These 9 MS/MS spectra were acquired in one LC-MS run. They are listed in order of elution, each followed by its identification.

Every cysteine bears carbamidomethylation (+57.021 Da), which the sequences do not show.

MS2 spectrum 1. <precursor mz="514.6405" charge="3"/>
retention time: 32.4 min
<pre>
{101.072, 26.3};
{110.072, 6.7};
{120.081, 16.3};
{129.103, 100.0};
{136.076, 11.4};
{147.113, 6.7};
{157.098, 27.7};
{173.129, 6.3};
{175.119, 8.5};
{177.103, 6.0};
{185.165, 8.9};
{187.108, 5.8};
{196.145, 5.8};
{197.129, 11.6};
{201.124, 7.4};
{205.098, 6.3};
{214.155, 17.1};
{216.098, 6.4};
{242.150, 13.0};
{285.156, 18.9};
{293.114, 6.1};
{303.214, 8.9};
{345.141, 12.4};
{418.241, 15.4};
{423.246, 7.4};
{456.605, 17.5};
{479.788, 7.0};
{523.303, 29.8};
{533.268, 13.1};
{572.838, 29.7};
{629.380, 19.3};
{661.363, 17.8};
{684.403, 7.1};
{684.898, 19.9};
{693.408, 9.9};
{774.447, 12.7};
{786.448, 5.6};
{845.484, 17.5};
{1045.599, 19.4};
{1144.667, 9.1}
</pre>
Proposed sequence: GVQIVSLAIKDDRK [99%]
Calculated mass: 1540.8937 Da; Share of listed intensity explained: 79%; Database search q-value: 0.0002; From protein: Uncharacterized protein LOC116296661 (LOC116296661, A0A6P8I7A6)
Identified fragments:
<pre>
{101.072, 26.3} [immonium Q];
{110.072, 6.7} [n/a];
{120.081, 16.3} [n/a];
{129.103, 100.0} [a2];
{136.076, 11.4} [n/a];
{147.113, 6.7} [y1];
{157.098, 27.7} [b2];
{173.129, 6.3} [internal SL-CO];
{175.119, 8.5} [n/a];
{177.103, 6.0} [n/a];
{185.165, 8.9} [n/a];
{187.108, 5.8} [internal VS];
{196.145, 5.8} [n/a];
{197.129, 11.6} [n/a];
{201.124, 7.4} [internal SL];
{205.098, 6.3} [n/a];
{214.155, 17.1} [internal QI-CO];
{216.098, 6.4} [n/a];
{242.150, 13.0} [internal QI];
{285.156, 18.9} [b3];
{293.114, 6.1} [n/a];
{303.214, 8.9} [y2];
{345.141, 12.4} [n/a];
{418.241, 15.4} [y3];
{423.246, 7.4} [y7^2];
{456.605, 17.5} [n/a];
{479.788, 7.0} [y8^2];
{523.303, 29.8} [y9^2];
{533.268, 13.1} [y4];
{572.838, 29.7} [y10^2];
{629.380, 19.3} [y11^2];
{661.363, 17.8} [y5];
{684.403, 7.1} [y12-H2O^2];
{684.898, 19.9} [y12-NH3^2];
{693.408, 9.9} [y12^2];
{774.447, 12.7} [y6];
{786.448, 5.6} [n/a];
{845.484, 17.5} [y7];
{1045.599, 19.4} [y9];
{1144.667, 9.1} [y10]
</pre>

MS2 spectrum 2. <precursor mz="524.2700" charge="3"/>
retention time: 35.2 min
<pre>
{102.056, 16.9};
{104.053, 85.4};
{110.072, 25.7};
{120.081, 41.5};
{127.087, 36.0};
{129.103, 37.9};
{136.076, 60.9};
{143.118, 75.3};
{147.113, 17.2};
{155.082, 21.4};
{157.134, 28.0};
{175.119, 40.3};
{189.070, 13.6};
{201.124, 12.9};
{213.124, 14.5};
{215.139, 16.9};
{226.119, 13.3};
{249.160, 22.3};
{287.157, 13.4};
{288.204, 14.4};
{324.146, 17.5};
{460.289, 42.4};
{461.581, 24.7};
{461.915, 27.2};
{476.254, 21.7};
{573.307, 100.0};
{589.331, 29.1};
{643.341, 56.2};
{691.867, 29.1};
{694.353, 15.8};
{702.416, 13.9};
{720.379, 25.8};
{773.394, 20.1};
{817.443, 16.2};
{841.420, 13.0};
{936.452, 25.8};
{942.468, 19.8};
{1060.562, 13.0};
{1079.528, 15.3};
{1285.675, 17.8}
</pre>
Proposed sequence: MGPPQDKDLESVVR [99%]
Calculated mass: 1569.7821 Da; Share of listed intensity explained: 39%; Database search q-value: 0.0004; From protein: Heterogeneous nuclear ribonucleoprotein F-like isoform X1 (LOC116303941, A0A6P8IT77)
Identified fragments:
<pre>
{102.056, 16.9} [immonium E];
{104.053, 85.4} [immonium M];
{110.072, 25.7} [n/a];
{120.081, 41.5} [n/a];
{127.087, 36.0} [n/a];
{129.103, 37.9} [n/a];
{136.076, 60.9} [n/a];
{143.118, 75.3} [n/a];
{147.113, 17.2} [n/a];
{155.082, 21.4} [n/a];
{157.134, 28.0} [n/a];
{175.119, 40.3} [y1];
{189.070, 13.6} [b2];
{201.124, 12.9} [n/a];
{213.124, 14.5} [n/a];
{215.139, 16.9} [n/a];
{226.119, 13.3} [n/a];
{249.160, 22.3} [n/a];
{287.157, 13.4} [n/a];
{288.204, 14.4} [n/a];
{324.146, 17.5} [n/a];
{460.289, 42.4} [y4];
{461.581, 24.7} [y12^3];
{461.915, 27.2} [y12^3 isotope];
{476.254, 21.7} [n/a];
{573.307, 100.0} [n/a];
{589.331, 29.1} [y5];
{643.341, 56.2} [y11^2];
{691.867, 29.1} [y12^2];
{694.353, 15.8} [n/a];
{702.416, 13.9} [y6];
{720.379, 25.8} [y13^2];
{773.394, 20.1} [n/a];
{817.443, 16.2} [y7];
{841.420, 13.0} [n/a];
{936.452, 25.8} [n/a];
{942.468, 19.8} [n/a];
{1060.562, 13.0} [y9];
{1079.528, 15.3} [n/a];
{1285.675, 17.8} [y11]
</pre>

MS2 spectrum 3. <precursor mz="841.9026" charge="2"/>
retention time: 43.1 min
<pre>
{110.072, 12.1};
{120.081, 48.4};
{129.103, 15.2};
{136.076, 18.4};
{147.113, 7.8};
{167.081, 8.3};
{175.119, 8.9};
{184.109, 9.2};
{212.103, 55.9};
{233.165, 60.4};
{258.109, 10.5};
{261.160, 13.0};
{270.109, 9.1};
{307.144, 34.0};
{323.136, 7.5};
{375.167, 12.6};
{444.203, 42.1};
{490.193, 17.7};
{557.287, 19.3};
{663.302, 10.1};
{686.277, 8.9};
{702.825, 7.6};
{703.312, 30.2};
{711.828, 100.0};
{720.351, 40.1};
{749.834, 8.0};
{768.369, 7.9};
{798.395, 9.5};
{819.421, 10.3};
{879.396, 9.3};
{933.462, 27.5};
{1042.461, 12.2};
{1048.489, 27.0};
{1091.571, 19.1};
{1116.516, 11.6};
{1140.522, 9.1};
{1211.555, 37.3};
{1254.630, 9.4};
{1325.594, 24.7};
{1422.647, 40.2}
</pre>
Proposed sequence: FLPNYDNVYLHCK [99%]
Calculated mass: 1681.7923 Da; Share of listed intensity explained: 80%; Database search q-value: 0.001; From protein: ZP domain-containing protein-like (LOC116301744, A0A6P8IIX3)
Identified fragments:
<pre>
{110.072, 12.1} [immonium H];
{120.081, 48.4} [immonium F];
{129.103, 15.2} [y1-H2O];
{136.076, 18.4} [immonium Y];
{147.113, 7.8} [y1];
{167.081, 8.3} [n/a];
{175.119, 8.9} [n/a];
{184.109, 9.2} [internal PN-CO];
{212.103, 55.9} [internal PN];
{233.165, 60.4} [a2];
{258.109, 10.5} [n/a];
{261.160, 13.0} [b2];
{270.109, 9.1} [n/a];
{307.144, 34.0} [y2];
{323.136, 7.5} [n/a];
{375.167, 12.6} [internal PNY];
{444.203, 42.1} [y3];
{490.193, 17.7} [internal PNYD];
{557.287, 19.3} [y4];
{663.302, 10.1} [y10^2];
{686.277, 8.9} [n/a];
{702.825, 7.6} [y11-H2O^2];
{703.312, 30.2} [n/a];
{711.828, 100.0} [y11^2];
{720.351, 40.1} [y5];
{749.834, 8.0} [n/a];
{768.369, 7.9} [y12^2];
{798.395, 9.5} [n/a];
{819.421, 10.3} [y6];
{879.396, 9.3} [n/a];
{933.462, 27.5} [y7];
{1042.461, 12.2} [n/a];
{1048.489, 27.0} [y8];
{1091.571, 19.1} [n/a];
{1116.516, 11.6} [n/a];
{1140.522, 9.1} [n/a];
{1211.555, 37.3} [y9];
{1254.630, 9.4} [n/a];
{1325.594, 24.7} [y10];
{1422.647, 40.2} [y11]
</pre>

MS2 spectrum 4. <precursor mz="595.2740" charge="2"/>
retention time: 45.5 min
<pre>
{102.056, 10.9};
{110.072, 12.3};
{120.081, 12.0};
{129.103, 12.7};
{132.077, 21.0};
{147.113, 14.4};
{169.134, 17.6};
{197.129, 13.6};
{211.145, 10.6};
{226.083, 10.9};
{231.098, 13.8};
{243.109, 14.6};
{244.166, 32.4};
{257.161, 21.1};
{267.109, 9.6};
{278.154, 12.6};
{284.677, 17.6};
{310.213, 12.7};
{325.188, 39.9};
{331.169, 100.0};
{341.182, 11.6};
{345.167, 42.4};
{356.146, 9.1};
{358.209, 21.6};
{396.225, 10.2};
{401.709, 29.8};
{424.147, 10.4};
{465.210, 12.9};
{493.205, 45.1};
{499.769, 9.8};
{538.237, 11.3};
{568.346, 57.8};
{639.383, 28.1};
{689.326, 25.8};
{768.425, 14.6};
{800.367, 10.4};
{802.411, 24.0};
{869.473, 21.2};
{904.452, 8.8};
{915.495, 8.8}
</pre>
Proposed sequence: NQFYVMEMK [90%]
Calculated mass: 1188.5308 Da; Share of listed intensity explained: 13%; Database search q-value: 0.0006; From protein: Aminopeptidase (LOC116295370, A0A6P8I2F1)
Identified fragments:
<pre>
{102.056, 10.9} [immonium E];
{110.072, 12.3} [n/a];
{120.081, 12.0} [immonium F];
{129.103, 12.7} [y1-H2O];
{132.077, 21.0} [n/a];
{147.113, 14.4} [y1];
{169.134, 17.6} [n/a];
{197.129, 13.6} [n/a];
{211.145, 10.6} [n/a];
{226.083, 10.9} [b2-NH3];
{231.098, 13.8} [n/a];
{243.109, 14.6} [b2];
{244.166, 32.4} [n/a];
{257.161, 21.1} [n/a];
{267.109, 9.6} [n/a];
{278.154, 12.6} [y2];
{284.677, 17.6} [n/a];
{310.213, 12.7} [n/a];
{325.188, 39.9} [n/a];
{331.169, 100.0} [n/a];
{341.182, 11.6} [n/a];
{345.167, 42.4} [n/a];
{356.146, 9.1} [n/a];
{358.209, 21.6} [n/a];
{396.225, 10.2} [n/a];
{401.709, 29.8} [n/a];
{424.147, 10.4} [n/a];
{465.210, 12.9} [n/a];
{493.205, 45.1} [n/a];
{499.769, 9.8} [n/a];
{538.237, 11.3} [y4];
{568.346, 57.8} [n/a];
{639.383, 28.1} [n/a];
{689.326, 25.8} [n/a];
{768.425, 14.6} [n/a];
{800.367, 10.4} [y6];
{802.411, 24.0} [n/a];
{869.473, 21.2} [n/a];
{904.452, 8.8} [n/a];
{915.495, 8.8} [n/a]
</pre>

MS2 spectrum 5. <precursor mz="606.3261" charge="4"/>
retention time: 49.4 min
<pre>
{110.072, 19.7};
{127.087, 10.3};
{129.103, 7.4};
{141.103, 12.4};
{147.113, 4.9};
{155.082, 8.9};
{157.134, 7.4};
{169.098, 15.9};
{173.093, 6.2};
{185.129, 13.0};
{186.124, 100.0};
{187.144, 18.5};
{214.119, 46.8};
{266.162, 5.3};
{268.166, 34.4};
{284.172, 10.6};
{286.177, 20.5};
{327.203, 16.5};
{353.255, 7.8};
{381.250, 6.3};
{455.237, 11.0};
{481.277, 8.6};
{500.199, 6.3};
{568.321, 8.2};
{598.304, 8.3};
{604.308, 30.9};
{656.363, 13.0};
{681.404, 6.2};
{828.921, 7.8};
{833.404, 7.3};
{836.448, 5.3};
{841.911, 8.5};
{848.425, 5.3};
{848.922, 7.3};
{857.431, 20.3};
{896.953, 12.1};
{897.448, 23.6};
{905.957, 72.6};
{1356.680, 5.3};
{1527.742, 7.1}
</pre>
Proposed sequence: NVIATIPGSEEPDRYVLIGNHK [99%]
Calculated mass: 2421.2652 Da; Share of listed intensity explained: 85%; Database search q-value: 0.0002
Identified fragments:
<pre>
{110.072, 19.7} [immonium H];
{127.087, 10.3} [internal PG-CO];
{129.103, 7.4} [y1-H2O];
{141.103, 12.4} [n/a];
{147.113, 4.9} [y1];
{155.082, 8.9} [internal PG];
{157.134, 7.4} [internal IA-CO];
{169.098, 15.9} [n/a];
{173.093, 6.2} [internal AT];
{185.129, 13.0} [internal IA];
{186.124, 100.0} [a2];
{187.144, 18.5} [n/a];
{214.119, 46.8} [b2];
{266.162, 5.3} [y2-H2O];
{268.166, 34.4} [internal IPG];
{284.172, 10.6} [y2];
{286.177, 20.5} [internal IAT];
{327.203, 16.5} [b3];
{353.255, 7.8} [n/a];
{381.250, 6.3} [n/a];
{455.237, 11.0} [y4];
{481.277, 8.6} [b5-H2O];
{500.199, 6.3} [internal PGSEE];
{568.321, 8.2} [y5];
{598.304, 8.3} [n/a];
{604.308, 30.9} [y16^3];
{656.363, 13.0} [y11^2];
{681.404, 6.2} [y6];
{828.921, 7.8} [y14^2];
{833.404, 7.3} [n/a];
{836.448, 5.3} [b9-NH3];
{841.911, 8.5} [n/a];
{848.425, 5.3} [y15-H2O^2];
{848.922, 7.3} [y15-NH3^2];
{857.431, 20.3} [y15^2];
{896.953, 12.1} [y16-H2O^2];
{897.448, 23.6} [y16-NH3^2];
{905.957, 72.6} [y16^2];
{1356.680, 5.3} [n/a];
{1527.742, 7.1} [n/a]
</pre>

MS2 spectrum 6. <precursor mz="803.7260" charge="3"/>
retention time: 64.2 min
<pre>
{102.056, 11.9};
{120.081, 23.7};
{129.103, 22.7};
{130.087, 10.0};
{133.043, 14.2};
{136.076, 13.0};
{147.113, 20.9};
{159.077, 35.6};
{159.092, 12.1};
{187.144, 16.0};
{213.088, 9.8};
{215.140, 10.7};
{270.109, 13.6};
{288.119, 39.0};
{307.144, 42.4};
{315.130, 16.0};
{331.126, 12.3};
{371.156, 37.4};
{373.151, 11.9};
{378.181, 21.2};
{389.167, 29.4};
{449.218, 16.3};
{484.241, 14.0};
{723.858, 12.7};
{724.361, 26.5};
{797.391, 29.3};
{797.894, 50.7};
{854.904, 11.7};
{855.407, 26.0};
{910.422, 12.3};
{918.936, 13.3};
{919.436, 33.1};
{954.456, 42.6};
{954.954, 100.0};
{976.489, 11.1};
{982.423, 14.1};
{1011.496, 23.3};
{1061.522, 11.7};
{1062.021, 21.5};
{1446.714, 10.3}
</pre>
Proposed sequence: TGETIAQDFPEIREEMLAACK [90%]
Calculated mass: 2408.1352 Da; Share of listed intensity explained: 68%; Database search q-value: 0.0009; From protein: Catenin alpha-2-like (LOC116299831, A0A6P8IB19)
Identified fragments:
<pre>
{102.056, 11.9} [immonium E];
{120.081, 23.7} [immonium F];
{129.103, 22.7} [y1-H2O];
{130.087, 10.0} [y1-NH3];
{133.043, 14.2} [immonium C(cam)];
{136.076, 13.0} [n/a];
{147.113, 20.9} [y1];
{159.077, 35.6} [b2];
{159.092, 12.1} [n/a];
{187.144, 16.0} [internal TI-CO];
{213.088, 9.8} [n/a];
{215.140, 10.7} [internal TI];
{270.109, 13.6} [b3-H2O];
{288.119, 39.0} [b3];
{307.144, 42.4} [y2];
{315.130, 16.0} [internal AQD];
{331.126, 12.3} [n/a];
{371.156, 37.4} [b4-H2O];
{373.151, 11.9} [n/a];
{378.181, 21.2} [y3];
{389.167, 29.4} [b4];
{449.218, 16.3} [y4];
{484.241, 14.0} [b5-H2O];
{723.858, 12.7} [y12^2];
{724.361, 26.5} [n/a];
{797.391, 29.3} [y13^2];
{797.894, 50.7} [y13^2 isotope];
{854.904, 11.7} [y14^2];
{855.407, 26.0} [n/a];
{910.422, 12.3} [y15-NH3^2];
{918.936, 13.3} [y15^2];
{919.436, 33.1} [n/a];
{954.456, 42.6} [y16^2];
{954.954, 100.0} [n/a];
{976.489, 11.1} [n/a];
{982.423, 14.1} [n/a];
{1011.496, 23.3} [n/a];
{1061.522, 11.7} [y18^2];
{1062.021, 21.5} [y18^2 isotope];
{1446.714, 10.3} [y12]
</pre>

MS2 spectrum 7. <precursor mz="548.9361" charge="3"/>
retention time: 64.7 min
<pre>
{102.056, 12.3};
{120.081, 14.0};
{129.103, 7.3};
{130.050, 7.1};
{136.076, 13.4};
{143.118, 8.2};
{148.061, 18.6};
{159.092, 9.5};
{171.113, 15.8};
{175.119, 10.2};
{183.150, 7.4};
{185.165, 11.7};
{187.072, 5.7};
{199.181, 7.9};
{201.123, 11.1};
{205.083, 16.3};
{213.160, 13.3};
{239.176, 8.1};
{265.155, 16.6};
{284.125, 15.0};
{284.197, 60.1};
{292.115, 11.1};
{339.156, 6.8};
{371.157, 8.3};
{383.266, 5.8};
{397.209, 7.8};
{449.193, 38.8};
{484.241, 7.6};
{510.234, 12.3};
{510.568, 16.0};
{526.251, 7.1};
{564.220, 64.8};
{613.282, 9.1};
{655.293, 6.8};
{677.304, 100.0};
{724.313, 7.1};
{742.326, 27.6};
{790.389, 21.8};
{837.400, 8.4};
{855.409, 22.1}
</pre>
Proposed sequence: SPGEIEELILDNCR [99%]
Calculated mass: 1643.7825 Da; Share of listed intensity explained: 57%; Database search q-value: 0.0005; From protein: Acidic leucine-rich nuclear phosphoprotein 32 family member B-like (LOC116288169, A0A6P8HDY6)
Identified fragments:
<pre>
{102.056, 12.3} [immonium E];
{120.081, 14.0} [n/a];
{129.103, 7.3} [n/a];
{130.050, 7.1} [n/a];
{136.076, 13.4} [n/a];
{143.118, 8.2} [n/a];
{148.061, 18.6} [n/a];
{159.092, 9.5} [n/a];
{171.113, 15.8} [n/a];
{175.119, 10.2} [y1];
{183.150, 7.4} [n/a];
{185.165, 11.7} [n/a];
{187.072, 5.7} [internal GE];
{199.181, 7.9} [n/a];
{201.123, 11.1} [n/a];
{205.083, 16.3} [n/a];
{213.160, 13.3} [n/a];
{239.176, 8.1} [n/a];
{265.155, 16.6} [n/a];
{284.125, 15.0} [internal PGE];
{284.197, 60.1} [n/a];
{292.115, 11.1} [n/a];
{339.156, 6.8} [y5^2];
{371.157, 8.3} [b4];
{383.266, 5.8} [n/a];
{397.209, 7.8} [internal PGEI];
{449.193, 38.8} [y3];
{484.241, 7.6} [b5];
{510.234, 12.3} [n/a];
{510.568, 16.0} [n/a];
{526.251, 7.1} [internal PGEIE];
{564.220, 64.8} [y4];
{613.282, 9.1} [b6];
{655.293, 6.8} [internal PGEIEE];
{677.304, 100.0} [y5];
{724.313, 7.1} [b7-H2O];
{742.326, 27.6} [b7];
{790.389, 21.8} [y6];
{837.400, 8.4} [b8-H2O];
{855.409, 22.1} [b8]
</pre>

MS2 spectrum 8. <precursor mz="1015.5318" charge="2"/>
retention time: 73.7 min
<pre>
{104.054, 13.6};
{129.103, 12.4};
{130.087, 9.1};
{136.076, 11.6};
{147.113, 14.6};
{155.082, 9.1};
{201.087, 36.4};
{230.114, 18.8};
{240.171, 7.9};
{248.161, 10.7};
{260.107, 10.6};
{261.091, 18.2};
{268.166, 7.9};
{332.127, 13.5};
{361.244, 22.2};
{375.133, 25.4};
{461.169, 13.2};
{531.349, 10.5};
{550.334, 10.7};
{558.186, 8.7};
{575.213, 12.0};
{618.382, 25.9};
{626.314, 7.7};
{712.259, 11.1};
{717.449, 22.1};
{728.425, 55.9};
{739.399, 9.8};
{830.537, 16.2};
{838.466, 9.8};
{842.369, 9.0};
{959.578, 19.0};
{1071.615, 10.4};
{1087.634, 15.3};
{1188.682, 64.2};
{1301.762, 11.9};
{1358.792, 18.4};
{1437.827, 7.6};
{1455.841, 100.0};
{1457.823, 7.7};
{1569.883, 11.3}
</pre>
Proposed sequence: AEMENPGITQEIVSGILTK [99%]
Calculated mass: 2029.0402 Da; Share of listed intensity explained: 89%; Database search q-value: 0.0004; From protein: Programmed cell death protein 10-like (LOC116303032, A0A6P8IPP4)
Identified fragments:
<pre>
{104.054, 13.6} [immonium M];
{129.103, 12.4} [y1-H2O];
{130.087, 9.1} [y1-NH3];
{136.076, 11.6} [n/a];
{147.113, 14.6} [y1];
{155.082, 9.1} [internal PG];
{201.087, 36.4} [b2];
{230.114, 18.8} [internal TQ];
{240.171, 7.9} [n/a];
{248.161, 10.7} [y2];
{260.107, 10.6} [n/a];
{261.091, 18.2} [internal EM];
{268.166, 7.9} [internal PGI];
{332.127, 13.5} [b3];
{361.244, 22.2} [y3];
{375.133, 25.4} [internal MEN];
{461.169, 13.2} [b4];
{531.349, 10.5} [y5];
{550.334, 10.7} [n/a];
{558.186, 8.7} [b5-NH3];
{575.213, 12.0} [b5];
{618.382, 25.9} [y6];
{626.314, 7.7} [internal PGITQE];
{712.259, 11.1} [b7-NH3];
{717.449, 22.1} [y7];
{728.425, 55.9} [y14^2];
{739.399, 9.8} [n/a];
{830.537, 16.2} [y8];
{838.466, 9.8} [n/a];
{842.369, 9.0} [b8];
{959.578, 19.0} [y9];
{1071.615, 10.4} [n/a];
{1087.634, 15.3} [y10];
{1188.682, 64.2} [y11];
{1301.762, 11.9} [y12];
{1358.792, 18.4} [y13];
{1437.827, 7.6} [y14-H2O];
{1455.841, 100.0} [y14];
{1457.823, 7.7} [n/a];
{1569.883, 11.3} [y15]
</pre>

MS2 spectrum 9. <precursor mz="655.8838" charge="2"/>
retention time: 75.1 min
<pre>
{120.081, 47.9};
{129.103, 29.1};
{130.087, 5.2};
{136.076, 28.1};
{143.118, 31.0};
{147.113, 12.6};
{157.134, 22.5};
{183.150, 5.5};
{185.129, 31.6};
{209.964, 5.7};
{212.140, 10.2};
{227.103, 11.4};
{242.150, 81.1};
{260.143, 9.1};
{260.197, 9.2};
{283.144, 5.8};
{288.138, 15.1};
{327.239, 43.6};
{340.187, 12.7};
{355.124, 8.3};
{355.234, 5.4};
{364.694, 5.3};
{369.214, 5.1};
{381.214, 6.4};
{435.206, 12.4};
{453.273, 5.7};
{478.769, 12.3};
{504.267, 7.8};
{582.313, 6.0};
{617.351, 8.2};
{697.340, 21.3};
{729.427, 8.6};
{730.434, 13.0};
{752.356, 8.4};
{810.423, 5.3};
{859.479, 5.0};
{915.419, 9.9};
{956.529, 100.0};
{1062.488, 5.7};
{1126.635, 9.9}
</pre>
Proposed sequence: LAGIPELLEDLK [99%]
Calculated mass: 1309.7493 Da; Share of listed intensity explained: 66%; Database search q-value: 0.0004; From protein: Ankyrin repeat domain-containing protein 13D-like (LOC116297790, A0A6P8IB23)
Identified fragments:
<pre>
{120.081, 47.9} [n/a];
{129.103, 29.1} [y1-H2O];
{130.087, 5.2} [y1-NH3];
{136.076, 28.1} [n/a];
{143.118, 31.0} [n/a];
{147.113, 12.6} [y1];
{157.134, 22.5} [a2];
{183.150, 5.5} [n/a];
{185.129, 31.6} [b2];
{209.964, 5.7} [n/a];
{212.140, 10.2} [n/a];
{227.103, 11.4} [internal PE];
{242.150, 81.1} [b3];
{260.143, 9.1} [n/a];
{260.197, 9.2} [y2];
{283.144, 5.8} [n/a];
{288.138, 15.1} [n/a];
{327.239, 43.6} [a4];
{340.187, 12.7} [internal IPE];
{355.124, 8.3} [n/a];
{355.234, 5.4} [b4];
{364.694, 5.3} [n/a];
{369.214, 5.1} [n/a];
{381.214, 6.4} [n/a];
{435.206, 12.4} [n/a];
{453.273, 5.7} [internal IPEL];
{478.769, 12.3} [y8^2];
{504.267, 7.8} [y4];
{582.313, 6.0} [internal PELLE];
{617.351, 8.2} [y5];
{697.340, 21.3} [internal PELLED];
{729.427, 8.6} [n/a];
{730.434, 13.0} [y6];
{752.356, 8.4} [n/a];
{810.423, 5.3} [n/a];
{859.479, 5.0} [y7];
{915.419, 9.9} [n/a];
{956.529, 100.0} [y8];
{1062.488, 5.7} [n/a];
{1126.635, 9.9} [y10]
</pre>

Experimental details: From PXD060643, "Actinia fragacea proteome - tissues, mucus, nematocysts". Source organism: Actinia fragacea. Recorded for this sample: extract: SDT buffer protein extract, trypsin digest. Protein cleavage by trypsin. These are HCD spectra acquired on Q Exactive HF.